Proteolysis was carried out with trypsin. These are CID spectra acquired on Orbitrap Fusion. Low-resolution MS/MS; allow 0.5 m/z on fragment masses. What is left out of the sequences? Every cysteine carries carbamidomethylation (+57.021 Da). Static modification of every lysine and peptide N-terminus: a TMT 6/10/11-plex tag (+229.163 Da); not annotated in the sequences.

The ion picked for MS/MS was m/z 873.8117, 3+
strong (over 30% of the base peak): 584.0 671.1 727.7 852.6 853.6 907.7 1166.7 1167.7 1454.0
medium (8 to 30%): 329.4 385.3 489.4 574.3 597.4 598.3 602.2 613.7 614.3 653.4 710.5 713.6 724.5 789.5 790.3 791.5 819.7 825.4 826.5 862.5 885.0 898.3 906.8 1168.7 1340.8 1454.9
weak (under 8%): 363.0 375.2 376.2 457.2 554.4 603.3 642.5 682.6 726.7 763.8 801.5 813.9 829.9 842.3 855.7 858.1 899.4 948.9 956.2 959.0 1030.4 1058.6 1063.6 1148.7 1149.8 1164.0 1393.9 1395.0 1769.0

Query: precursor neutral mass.
2618.413 Da, obtained as 3 × (m/z − 1.00728).

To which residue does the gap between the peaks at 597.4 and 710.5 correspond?
That is a gap of 113.1, so it matches leucine or isoleucine (L/I) (residue mass 113.1).

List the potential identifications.
VPGAVAQPGGYGGIPMLDLPDPLR - 99%

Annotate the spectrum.
1166.7 -> y10; 852.6 -> b7; 1167.7 -> y10 13C; 727.7 -> b14^2; 671.1 -> b13^2; 853.6 -> b7 13C; 584.0 -> y10^2; 1454.0 -> b14; 597.4 -> y5; 1454.9 -> b14 13C; 724.5 -> b6; 710.5 -> y6; 329.4 -> b1; 825.4 -> y7; 653.4 -> b5; 385.3 -> y3; 1340.8 -> b13; 598.3 -> y5 13C; 898.3 -> b17^2; 554.4 -> b4; 1148.7 -> y10-H2O; 1393.9 -> y13; 1063.6 -> b10; 642.5 -> b12^2

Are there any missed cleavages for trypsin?
No missed cleavages.

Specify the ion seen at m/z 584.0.
m/z 584.0 is assigned as y10^2, that is, the last 10 residues (PMLDLPDPLR), charge 2+.